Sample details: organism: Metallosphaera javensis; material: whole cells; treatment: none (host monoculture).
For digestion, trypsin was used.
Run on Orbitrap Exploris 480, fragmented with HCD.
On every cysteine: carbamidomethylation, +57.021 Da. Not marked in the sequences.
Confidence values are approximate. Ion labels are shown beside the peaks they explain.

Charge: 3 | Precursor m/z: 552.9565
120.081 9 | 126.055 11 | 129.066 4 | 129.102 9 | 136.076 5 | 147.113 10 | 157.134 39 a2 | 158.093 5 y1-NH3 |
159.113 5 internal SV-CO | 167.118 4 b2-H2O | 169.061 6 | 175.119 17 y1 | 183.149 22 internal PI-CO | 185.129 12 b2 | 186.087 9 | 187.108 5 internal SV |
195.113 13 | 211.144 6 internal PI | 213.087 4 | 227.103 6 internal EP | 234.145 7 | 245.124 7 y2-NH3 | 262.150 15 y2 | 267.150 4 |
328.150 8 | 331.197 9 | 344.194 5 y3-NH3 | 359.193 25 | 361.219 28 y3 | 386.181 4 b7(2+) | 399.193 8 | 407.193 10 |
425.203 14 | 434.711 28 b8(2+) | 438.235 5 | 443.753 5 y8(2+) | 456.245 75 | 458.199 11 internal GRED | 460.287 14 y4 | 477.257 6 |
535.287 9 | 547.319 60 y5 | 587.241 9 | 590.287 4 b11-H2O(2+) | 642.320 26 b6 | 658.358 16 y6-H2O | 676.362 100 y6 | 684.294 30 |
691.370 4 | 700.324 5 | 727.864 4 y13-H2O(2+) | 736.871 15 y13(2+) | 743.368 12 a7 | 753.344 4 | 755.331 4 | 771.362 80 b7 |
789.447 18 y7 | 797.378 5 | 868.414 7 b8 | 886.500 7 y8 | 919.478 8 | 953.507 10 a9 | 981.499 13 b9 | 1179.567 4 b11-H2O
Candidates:
  ALGREDEPIESVVSR | 99%
Chemical formula: C69H117N21O26
Theoretical neutral mass: 1655.8479 Da
Precursor mass error: -0.1 ppm
Share of listed intensity explained: 65%
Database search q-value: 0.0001
Neutral mass: 1655.848 Da